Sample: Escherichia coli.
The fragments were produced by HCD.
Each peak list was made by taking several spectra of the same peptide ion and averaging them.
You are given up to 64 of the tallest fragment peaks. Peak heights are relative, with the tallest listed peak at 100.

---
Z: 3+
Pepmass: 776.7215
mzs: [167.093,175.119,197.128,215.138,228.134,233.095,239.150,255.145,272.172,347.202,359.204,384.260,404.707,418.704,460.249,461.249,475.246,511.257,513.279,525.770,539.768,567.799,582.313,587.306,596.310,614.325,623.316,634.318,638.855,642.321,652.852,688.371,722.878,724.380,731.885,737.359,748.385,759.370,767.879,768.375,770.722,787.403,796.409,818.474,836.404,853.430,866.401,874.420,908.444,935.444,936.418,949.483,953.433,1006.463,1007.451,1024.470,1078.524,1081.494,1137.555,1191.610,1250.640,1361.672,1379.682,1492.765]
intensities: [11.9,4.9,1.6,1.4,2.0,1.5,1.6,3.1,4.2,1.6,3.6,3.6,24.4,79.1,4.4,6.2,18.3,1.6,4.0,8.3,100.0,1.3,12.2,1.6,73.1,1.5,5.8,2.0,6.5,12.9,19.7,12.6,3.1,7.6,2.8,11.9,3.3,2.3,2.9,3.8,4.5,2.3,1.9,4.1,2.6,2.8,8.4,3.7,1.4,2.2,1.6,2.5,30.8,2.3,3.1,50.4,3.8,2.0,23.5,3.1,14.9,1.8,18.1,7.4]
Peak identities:
175.119  y1 +R
460.249  y4 +IGD
1078.524  y10
539.768  y10++
1191.610  y11 +L
596.310  y11++
652.852  y12++ +I
688.371  y13++ +A
953.433  b9
1024.470  b10 +A
1137.555  b11 +I
1250.640  b12 +L
587.306  y11-H2O++
936.418  b9-NH3
1006.463  b10-H2O
1007.451  b10-NH3
770.722  p-H2O+++
197.128  internal LT-H2O
215.138  internal LT
Putative peptide: N[+0.9840]KVEHGEGTAILTAN[+0.9840]SLMIGDR
Certainty: 0.90
Mods: deamidation on N1 and deamidation on N15; Elemental formula: C97H162N28O36S; Monoisotopic mass: 2327.1427 Da; Explained intensity: 53%; Bond coverage: 6 of 21